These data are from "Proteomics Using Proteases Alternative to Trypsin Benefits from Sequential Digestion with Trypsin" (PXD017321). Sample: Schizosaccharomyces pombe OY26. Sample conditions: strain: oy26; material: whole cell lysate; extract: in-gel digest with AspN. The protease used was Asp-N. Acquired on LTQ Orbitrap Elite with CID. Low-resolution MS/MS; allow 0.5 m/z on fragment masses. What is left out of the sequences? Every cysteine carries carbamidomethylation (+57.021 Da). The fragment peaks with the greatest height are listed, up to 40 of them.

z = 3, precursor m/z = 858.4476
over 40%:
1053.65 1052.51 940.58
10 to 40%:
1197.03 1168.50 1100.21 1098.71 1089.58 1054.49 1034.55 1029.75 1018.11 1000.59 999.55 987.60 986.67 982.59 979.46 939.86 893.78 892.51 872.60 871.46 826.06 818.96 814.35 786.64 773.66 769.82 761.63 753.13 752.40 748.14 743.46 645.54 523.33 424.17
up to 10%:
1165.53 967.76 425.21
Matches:
1) (+42.01)-SFFVQKLSEKATIPTKGSANSAGY (prob. 0.90)
Theoretical neutral mass: 2572.3173 Da; Matched intensity: 43%; Bond coverage: 9 of 23; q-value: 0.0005; Source protein: Probable deoxyuridine 5'-triphosphate nucleotidohydrolase (SPAC644.05c, Q9P6Q5); Order not shown by the fragments: S1-F3, Q5-L7, E9-T12, P14-N20, S21-A22
Identified fragments:
b3+: 424.17
b3+ 13C: 425.21
b4+: 523.33
b13-H2O++: 752.40
b13++: 761.63
b7+: 892.51
b8+: 979.46
y11-H2O+: 1034.55
y11+: 1052.51
y11+ 13C: 1053.65
b20++: 1089.58
y12+: 1165.53
b22++: 1168.50
b23++: 1197.03